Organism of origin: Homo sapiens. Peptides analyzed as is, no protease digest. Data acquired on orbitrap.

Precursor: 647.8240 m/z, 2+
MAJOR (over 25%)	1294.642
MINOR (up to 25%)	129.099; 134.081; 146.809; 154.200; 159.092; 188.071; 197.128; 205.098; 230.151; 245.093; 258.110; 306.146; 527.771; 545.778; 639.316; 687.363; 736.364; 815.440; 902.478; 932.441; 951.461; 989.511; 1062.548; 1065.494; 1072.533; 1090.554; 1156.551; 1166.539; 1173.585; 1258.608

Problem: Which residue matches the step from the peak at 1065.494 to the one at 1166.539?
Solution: The distance between the peaks is 101.045, which fits the residue mass of threonine (T), 101.048.

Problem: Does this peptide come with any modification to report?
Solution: No, nothing to report.

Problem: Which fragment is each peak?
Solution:
mz,ion
159.092,immonium W
205.098,y1+
230.151,b2+
306.146,y2+
545.778,b11++
639.316,precursor-NH3++
736.364,y7+
815.440,b8+
902.478,b9+
951.461,y9+
989.511,b10+
1065.494,y10+
1072.533,b11-H2O+
1090.554,b11+
1166.539,y11+
1294.642,precursor+

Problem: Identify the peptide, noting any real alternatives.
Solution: KTNSQKGASSTW, probability 0.99